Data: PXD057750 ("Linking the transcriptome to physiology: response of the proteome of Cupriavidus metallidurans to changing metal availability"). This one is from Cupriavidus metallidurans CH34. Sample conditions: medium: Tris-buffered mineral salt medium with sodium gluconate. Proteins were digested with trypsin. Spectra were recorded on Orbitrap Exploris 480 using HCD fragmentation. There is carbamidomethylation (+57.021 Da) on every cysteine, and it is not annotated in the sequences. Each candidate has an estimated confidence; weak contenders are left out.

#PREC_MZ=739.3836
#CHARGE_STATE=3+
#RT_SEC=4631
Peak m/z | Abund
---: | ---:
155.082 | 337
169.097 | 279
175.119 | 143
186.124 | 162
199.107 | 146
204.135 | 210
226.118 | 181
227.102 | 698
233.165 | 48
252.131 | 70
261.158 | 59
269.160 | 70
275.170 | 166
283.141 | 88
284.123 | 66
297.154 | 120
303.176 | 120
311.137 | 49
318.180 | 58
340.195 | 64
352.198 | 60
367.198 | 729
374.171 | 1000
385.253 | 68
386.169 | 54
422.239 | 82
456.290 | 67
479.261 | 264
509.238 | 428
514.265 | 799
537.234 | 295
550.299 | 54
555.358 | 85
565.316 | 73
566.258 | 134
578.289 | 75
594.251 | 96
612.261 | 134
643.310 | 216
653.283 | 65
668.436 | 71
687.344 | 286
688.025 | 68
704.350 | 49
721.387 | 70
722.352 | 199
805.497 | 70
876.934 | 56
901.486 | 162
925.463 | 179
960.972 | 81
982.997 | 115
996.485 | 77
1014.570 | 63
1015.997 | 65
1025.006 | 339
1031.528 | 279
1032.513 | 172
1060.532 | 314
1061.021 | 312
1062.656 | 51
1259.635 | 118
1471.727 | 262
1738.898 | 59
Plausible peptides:
- GPPPESGGTSASESGLHLVAPLR	90%
Formula: C95H154N28O33; Theoretical neutral mass: 2215.1233 Da; Error: +2.6 ppm; Bonds covered: 10 of 22; From protein: RegA, response regulator containing a Fis-type DNA-binding domain (regA, Q1LS55); Protein positions: 55-77; Species: Cupriavidus metallidurans; Peptide ends: one end was not made by the enzyme
Identified fragments: b2 (155.082) | y21(2+) (1031.528) | y19-18(2+) (925.463) | y1 (175.119) | y20(2+) (982.997) | y5 (555.358) | y6 (668.436) | y7 (805.497) | b3 (252.131) | y3 (385.253) | y4 (456.290) | y18 (1738.898) | y10 (1062.656)